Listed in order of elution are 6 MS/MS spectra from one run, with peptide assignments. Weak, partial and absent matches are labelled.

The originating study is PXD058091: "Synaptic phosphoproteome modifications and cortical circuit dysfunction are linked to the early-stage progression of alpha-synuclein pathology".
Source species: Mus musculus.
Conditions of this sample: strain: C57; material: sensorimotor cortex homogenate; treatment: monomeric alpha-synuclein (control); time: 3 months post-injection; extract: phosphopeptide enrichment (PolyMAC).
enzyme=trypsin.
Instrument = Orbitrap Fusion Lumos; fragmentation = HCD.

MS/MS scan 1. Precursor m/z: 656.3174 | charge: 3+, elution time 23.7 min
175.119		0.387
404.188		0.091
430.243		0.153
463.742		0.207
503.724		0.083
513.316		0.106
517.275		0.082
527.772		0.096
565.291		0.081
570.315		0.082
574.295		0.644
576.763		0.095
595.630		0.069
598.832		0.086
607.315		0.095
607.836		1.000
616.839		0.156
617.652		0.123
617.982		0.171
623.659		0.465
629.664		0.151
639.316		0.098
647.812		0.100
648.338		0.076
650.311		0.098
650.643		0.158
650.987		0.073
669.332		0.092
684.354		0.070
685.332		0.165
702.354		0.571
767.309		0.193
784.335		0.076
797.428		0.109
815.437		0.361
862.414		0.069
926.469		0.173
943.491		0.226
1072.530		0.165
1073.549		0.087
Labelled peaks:
- y1, 175.12
- y3, 404.19
- y4, 517.28
- y5, 574.30
- y6, 702.35
- y7, 815.44
- y8, 943.49
- y9, 1072.53
- b6, 767.31
- b9^2+, 576.76
- y6-17, 685.33
- b6-98, 669.33
- b7-98, 797.43
- b8-98, 926.47
- b8-98^2+, 463.74
- b8-18^2+, 503.72
- b9-98^2+, 527.77
- b11-98^2+, 648.34
- precursor-98^3+, 623.66
- precursor-18^3+, 650.31
- precursor-17^3+, 650.64
First choice: LSRS(ph)NEKEQLQGLNDR 0.50 / LS(ph)RSNEKEQLQGLNDR 0.50
The fragments leave the site open.
From protein: Neurofilament medium polypeptide (Nefm, P08553)
Observed mass: 1965.930 Da

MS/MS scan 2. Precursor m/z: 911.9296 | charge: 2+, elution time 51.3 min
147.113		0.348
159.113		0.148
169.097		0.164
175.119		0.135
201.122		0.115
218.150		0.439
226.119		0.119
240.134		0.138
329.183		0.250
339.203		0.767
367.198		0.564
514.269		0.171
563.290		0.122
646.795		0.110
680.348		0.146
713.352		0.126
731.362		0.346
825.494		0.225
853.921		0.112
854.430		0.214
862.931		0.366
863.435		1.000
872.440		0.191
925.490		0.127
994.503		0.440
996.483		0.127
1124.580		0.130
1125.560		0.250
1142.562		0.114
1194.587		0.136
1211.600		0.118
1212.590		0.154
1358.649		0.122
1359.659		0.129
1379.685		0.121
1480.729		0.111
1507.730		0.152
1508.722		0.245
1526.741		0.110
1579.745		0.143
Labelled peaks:
- y1, 147.11
- y2, 218.15
- y7, 731.36
- b4, 367.20
- b5, 514.27
- b9, 925.49
- y2-17, 201.12
- y3-18, 329.18
- y7-18, 713.35
- y11-98, 1124.58
- y12-98, 1211.60
- b7-18, 680.35
- b10-98, 994.50
- b15-98, 1507.73
- a3, 240.13
- a4, 339.20
- precursor-98^2+, 862.93
- int. PA, 169.10
- b15-98 isotope, 1508.72
First choice: (pyro)-QVGVFSPARS(ph)PGTEEAK 0.90
Chemical formula: C76H120N21O29P
Explained intensity: 57%
From protein: [F-actin]-monooxygenase MICAL3 (Mical3, Q8CJ19)
Observed mass: 1821.845 Da
Stretches of unproven order: Q1-V4, S6-R9, P11-E15

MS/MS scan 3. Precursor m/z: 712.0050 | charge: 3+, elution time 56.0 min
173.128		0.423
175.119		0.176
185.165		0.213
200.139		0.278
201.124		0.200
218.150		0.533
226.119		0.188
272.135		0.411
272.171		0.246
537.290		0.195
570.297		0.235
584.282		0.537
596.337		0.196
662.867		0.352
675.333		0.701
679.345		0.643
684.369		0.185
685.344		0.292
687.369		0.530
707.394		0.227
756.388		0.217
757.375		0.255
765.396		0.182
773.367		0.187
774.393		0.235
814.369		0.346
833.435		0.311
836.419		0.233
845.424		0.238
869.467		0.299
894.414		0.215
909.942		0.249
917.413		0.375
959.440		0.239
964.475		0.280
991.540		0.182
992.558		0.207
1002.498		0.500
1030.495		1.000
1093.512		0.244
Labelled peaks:
- y2, 218.15
- y7, 687.37
- b2, 272.14
- b6, 773.37
- b8, 917.41
- b9, 1030.50
- b10^2+, 584.28
- b16^2+, 894.41
- y2-18, 200.14
- y2-17, 201.12
- y8-98, 756.39
- y9-98, 869.47
- b12-98^2+, 675.33
- b14-98^2+, 774.39
- b14-18^2+, 814.37
- b16-98^2+, 845.42
- b17-98^2+, 909.94
- a9, 1002.50
- precursor-98^3+, 679.35
First choice: RDPFQESGLHLS(ph)PTAAEAK 0.99
Chemical formula: C89H141N26O33P
Explained intensity: 60%
From protein: Na(+)/H(+) exchange regulatory cofactor NHE-RF2 (Nherf2, Q9JHL1)
Observed mass: 2132.993 Da
Stretches of unproven order: R1-D2, P3-E6, S7-G8, L11-S12, P13-A16, A18-K19

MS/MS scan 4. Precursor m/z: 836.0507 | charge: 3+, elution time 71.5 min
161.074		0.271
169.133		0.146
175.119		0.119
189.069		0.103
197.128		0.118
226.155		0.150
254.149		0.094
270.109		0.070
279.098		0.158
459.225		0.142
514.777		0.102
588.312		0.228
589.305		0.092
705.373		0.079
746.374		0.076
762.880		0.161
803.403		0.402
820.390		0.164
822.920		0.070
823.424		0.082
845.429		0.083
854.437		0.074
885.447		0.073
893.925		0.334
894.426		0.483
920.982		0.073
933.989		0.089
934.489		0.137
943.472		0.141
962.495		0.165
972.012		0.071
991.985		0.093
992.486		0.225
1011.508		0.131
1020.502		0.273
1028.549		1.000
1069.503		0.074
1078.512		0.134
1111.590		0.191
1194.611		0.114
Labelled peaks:
- y1, 175.12
- y6, 588.31
- y8, 746.37
- y9, 803.40
- y11, 1028.55
- y11^2+, 514.78
- y15^2+, 762.88
- y16^2+, 820.39
- y17^2+, 893.93
- y18^2+, 943.47
- y19^2+, 991.99
- y20^2+, 1020.50
- b2, 189.07
- y12-98, 1111.59
- y21-17^2+, 1069.50
- a2, 161.07
- int. PV-28, 169.13
- int. PV, 197.13
- int. PK, 226.16
- int. GPV, 254.15
- int. DGP, 270.11
- int. YD, 279.10
- int. PVFD, 459.23
- y17^2+ isotope, 894.43
First choice: GMYDGPVFDLTTT(ph)PKGGTPAGSTR 0.85 / GMYDGPVFDLT(ph)TTPKGGTPAGSTR 0.10
The fragments leave the site open.
Chemical formula: C105H165N28O39PS
Explained intensity: 75%
From protein: Dihydropyrimidinase-related protein 3 (Dpysl3, Q62188)
Observed mass: 2505.130 Da
Stretches of unproven order: G1-M2, Y3-D4, L10-T13, P14-K15, G17-T18, P19-T23

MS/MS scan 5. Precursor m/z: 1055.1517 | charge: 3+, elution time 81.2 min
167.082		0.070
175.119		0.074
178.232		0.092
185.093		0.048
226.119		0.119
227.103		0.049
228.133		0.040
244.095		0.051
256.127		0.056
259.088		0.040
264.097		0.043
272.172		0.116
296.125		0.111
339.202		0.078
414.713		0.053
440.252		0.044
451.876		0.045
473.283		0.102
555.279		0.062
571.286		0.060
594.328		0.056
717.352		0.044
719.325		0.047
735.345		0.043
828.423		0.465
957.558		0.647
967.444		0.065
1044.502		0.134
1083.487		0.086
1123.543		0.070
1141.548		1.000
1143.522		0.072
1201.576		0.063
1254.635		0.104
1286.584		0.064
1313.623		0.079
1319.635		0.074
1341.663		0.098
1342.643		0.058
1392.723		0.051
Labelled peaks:
- y1, 175.12
- y4, 473.28
- y7, 828.42
- y7^2+, 414.71
- y9, 1044.50
- y10, 1141.55
- y10^2+, 571.29
- y11, 1254.64
- y12, 1341.66
- y10-18, 1123.54
- b3-98, 256.13
- b6-98, 594.33
- int. PS-18, 167.08
- int. PS, 185.09
- int. PQ, 226.12
- int. EP, 227.10
- int. LN, 228.13
- int. DQ, 244.10
- int. PQL, 339.20
- int. PQLT, 440.25
- int. PQLTD, 555.28
First choice: ATT(ph)PQLTDVSEDLDQQSLPSEPEEALNR 0.60 / AT(ph)TPQLTDVSEDLDQQSLPSEPEEALNR 0.15 / ATTPQLTDVS(ph)EDLDQQSLPSEPEEALNR 0.10 / ATTPQLT(ph)DVSEDLDQQSLPSEPEEALNR 0.05
The fragments leave the site open.
From protein: Reticulophagy regulator 2 (Retreg2, Q6NS82)
Observed mass: 3162.433 Da

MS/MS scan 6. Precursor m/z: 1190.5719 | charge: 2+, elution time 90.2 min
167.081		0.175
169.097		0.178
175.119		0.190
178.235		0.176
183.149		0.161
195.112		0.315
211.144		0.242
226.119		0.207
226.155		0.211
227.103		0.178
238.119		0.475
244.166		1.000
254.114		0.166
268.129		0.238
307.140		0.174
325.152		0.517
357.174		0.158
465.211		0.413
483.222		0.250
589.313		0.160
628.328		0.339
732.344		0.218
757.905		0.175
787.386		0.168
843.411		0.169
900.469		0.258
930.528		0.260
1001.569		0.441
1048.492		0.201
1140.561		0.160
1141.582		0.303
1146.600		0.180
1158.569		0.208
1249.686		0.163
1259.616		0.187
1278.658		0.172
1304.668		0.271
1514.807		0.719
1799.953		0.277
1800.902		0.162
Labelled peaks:
- y2, 244.17
- y8, 930.53
- y9, 1001.57
- y12, 1304.67
- y14, 1514.81
- y14^2+, 757.91
- y17, 1799.95
- y17^2+, 900.47
- y2-18, 226.16
- b3-98, 238.12
- b4-98, 325.15
- b6-98, 483.22
- precursor-98^2+, 1141.58
- int. AP, 169.10
- int. PL-28, 183.15
- int. PL, 211.14
- int. PE, 227.10
- int. APST, 357.17
First choice: S(ph)APSSAPSTPLSTDAPEFLSIPK 0.75 / SAPS(ph)SAPSTPLSTDAPEFLSIPK 0.10
The fragments leave the site open.
From protein: Cytoplasmic phosphatidylinositol transfer protein 1 (Pitpnc1, Q8K4R4)
Observed mass: 2379.129 Da